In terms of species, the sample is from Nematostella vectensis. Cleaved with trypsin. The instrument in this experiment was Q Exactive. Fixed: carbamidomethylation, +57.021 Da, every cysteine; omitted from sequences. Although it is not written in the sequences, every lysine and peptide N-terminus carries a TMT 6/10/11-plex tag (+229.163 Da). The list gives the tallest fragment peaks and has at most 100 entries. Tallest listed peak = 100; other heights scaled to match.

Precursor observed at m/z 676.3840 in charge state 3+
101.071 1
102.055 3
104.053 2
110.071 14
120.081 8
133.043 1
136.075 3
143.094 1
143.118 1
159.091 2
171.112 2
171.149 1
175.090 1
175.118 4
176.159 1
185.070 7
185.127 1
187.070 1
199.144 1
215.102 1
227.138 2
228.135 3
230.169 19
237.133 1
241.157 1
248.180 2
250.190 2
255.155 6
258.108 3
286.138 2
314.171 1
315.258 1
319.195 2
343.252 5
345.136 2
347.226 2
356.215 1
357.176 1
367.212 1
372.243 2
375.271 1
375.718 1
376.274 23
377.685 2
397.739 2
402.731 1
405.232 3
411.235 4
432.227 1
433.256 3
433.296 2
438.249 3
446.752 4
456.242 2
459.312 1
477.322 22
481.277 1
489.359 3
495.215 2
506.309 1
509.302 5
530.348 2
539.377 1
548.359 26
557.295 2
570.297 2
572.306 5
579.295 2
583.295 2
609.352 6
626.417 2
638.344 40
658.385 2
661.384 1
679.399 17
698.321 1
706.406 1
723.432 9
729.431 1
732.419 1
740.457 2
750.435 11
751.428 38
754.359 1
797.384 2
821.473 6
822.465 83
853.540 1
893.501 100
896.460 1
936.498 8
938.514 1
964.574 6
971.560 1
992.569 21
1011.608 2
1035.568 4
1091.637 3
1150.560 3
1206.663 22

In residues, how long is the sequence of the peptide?
It contains 16 residues.

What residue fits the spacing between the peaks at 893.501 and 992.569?
The difference is 99.068, which corresponds to valine (V), residue mass 99.068.

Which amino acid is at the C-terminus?
Residue: lysine (K).

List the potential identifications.
AAHELAAVVDAAMATK [99%]

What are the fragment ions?
| m/z | ion |
|---|---|
| 376.274 | y1 |
| 477.322 | y2 |
| 548.359 | y3 |
| 679.399 | y4 |
| 750.435 | y5 |
| 375.718 | y5^2 |
| 821.473 | y6 |
| 411.235 | y6^2 |
| 936.498 | y7 |
| 1035.568 | y8 |
| 372.243 | b2 |
| 509.302 | b3 |
| 255.155 | b3^2 |
| 638.344 | b4 |
| 751.428 | b5 |
| 822.465 | b6 |
| 893.501 | b7 |
| 992.569 | b8 |
| 1091.637 | b9 |
| 1206.663 | b10 |
| 459.312 | y2-H2O |
| 530.348 | y3-H2O |
| 661.384 | y4-H2O |
| 732.419 | y5-H2O |
| 367.212 | b5-H2O^2 |
| 402.731 | b6-H2O^2 |
| 438.249 | b7-H2O^2 |
| 723.432 | a5 |
| 964.574 | a8 |
| 143.118 | internal AV-CO |
| 171.112 | internal AV |
| 171.149 | internal VV-CO |
| 185.127 | internal LA |
| 187.070 | internal DA |
| 199.144 | internal VV |
| 215.102 | internal VD |
| 258.108 | internal DAA |
| 286.138 | internal VDA |
| 314.171 | internal ELA |
| 357.176 | internal VDAA |
| 102.055 | imm(E) |
| 104.053 | imm(M) |
| 110.071 | imm(H) |
| 230.169 | whole tag |

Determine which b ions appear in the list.
b2, b3, b4, b5, b6, b7, b8, b9 and b10.

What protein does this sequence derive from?
acyl-CoA oxidase (NEMVEDRAFT_v1g60573, A7SKL5), residues 31 to 46.

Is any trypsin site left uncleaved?
None present.

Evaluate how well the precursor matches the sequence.
That is an error of +0.7 ppm, since the calculated m/z is 676.3835.